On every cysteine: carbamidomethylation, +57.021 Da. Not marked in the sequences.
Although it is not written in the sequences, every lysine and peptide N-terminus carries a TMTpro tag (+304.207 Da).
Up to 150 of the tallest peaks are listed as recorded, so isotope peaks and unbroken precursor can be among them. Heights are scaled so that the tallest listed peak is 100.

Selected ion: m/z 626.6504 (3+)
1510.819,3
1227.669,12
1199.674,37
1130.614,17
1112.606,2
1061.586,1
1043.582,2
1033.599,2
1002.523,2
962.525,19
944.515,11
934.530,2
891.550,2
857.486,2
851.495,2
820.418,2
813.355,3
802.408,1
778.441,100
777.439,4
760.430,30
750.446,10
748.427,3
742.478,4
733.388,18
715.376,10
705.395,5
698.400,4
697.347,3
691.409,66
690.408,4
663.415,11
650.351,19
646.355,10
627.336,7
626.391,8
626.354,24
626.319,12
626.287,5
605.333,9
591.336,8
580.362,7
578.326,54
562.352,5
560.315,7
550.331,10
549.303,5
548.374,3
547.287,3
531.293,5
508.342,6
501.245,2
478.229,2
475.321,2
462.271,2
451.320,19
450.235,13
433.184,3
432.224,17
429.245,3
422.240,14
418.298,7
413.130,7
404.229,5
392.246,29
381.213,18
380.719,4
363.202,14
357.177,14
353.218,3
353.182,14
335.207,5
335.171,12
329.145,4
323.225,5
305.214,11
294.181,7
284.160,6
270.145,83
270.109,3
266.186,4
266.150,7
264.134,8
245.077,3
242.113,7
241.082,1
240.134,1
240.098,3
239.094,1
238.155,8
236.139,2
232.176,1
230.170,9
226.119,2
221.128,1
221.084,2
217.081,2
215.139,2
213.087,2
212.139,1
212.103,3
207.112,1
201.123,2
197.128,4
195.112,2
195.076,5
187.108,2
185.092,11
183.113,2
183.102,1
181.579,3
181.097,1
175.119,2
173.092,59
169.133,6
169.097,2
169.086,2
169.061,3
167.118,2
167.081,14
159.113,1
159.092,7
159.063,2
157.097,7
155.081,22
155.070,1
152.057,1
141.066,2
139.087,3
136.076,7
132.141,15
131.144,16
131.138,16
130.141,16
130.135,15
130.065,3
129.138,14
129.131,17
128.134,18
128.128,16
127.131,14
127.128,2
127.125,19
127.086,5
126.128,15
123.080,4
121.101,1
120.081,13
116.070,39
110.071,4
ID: SWLSPSVS[Phospho]PPVSPGP
Match confidence: high, 99%
Runners-up: nothing close
Mods: phosphorylation on S8
Calculated mass: 1876.9297 Da
Error: -0.2 ppm
Intensity explained: 65%
Bond coverage: 11 of 14
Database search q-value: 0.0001
From protein: Cyanocobalamin reductase / alkylcobalamin dealkylase (Mmachc, Q9CZD0)
Position in protein: 265-279
Species: Mus musculus
Observed mass: 1876.929 Da
Order not fixed by the main ion series: P5-S6, P9-V11
Explained peaks: y1+ at 116.070; y2+ at 173.092; y3+ at 270.145; y4+ at 357.177; y7+ at 650.351; b1+ at 392.246; b2+ at 578.326; b3+ at 691.409; b4+ at 778.441; b6+ at 962.525; b7+ at 1061.586; y2-H2O+ at 155.081; y11-H3PO4+ at 1002.523; b2-H2O+ at 560.315; b4-H2O+ at 760.430; b5-H2O+ at 857.486; b6-H2O+ at 944.515; b7-H2O+ at 1043.582; b8-H3PO4+ at 1130.614; b9-H3PO4+ at 1227.669; b12-H3PO4+ at 1510.819; a2+ at 550.331; a3+ at 663.415; a4+ at 750.446; a6+ at 934.530; a7+ at 1033.599; internal-SP-CO at 157.097; internal-SV-CO at 159.113; internal-SP-H2O at 167.081; internal-PP-CO at 167.118; internal-SV-H2O at 169.097; internal-PV-CO at 169.133; internal-LS-H2O at 183.113; internal-SP at 185.092; internal-SV at 187.108; internal-PP at 195.112; internal-PV at 197.128; internal-LS at 201.123; internal-SPG at 242.113; internal-PSV-H2O at 266.150; internal-PSV at 284.160; internal-PPV at 294.181; internal-PPVS at 381.213; Imm-W at 159.092; tag ion at 305.214; reporter at 126.128; reporter at 127.125; reporter at 127.128; reporter at 127.131; reporter at 128.128; reporter at 128.134; reporter at 129.131; reporter at 129.138; reporter at 130.135; reporter at 130.141; reporter at 131.138; reporter at 131.144; reporter at 132.141

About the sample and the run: Sample: Mus musculus. Sample details: material: chondrocytes; extract: phosphopeptide enriched (Fe-NTA); fraction: 05. Protease: trypsin. MS instrument: Orbitrap Fusion Lumos.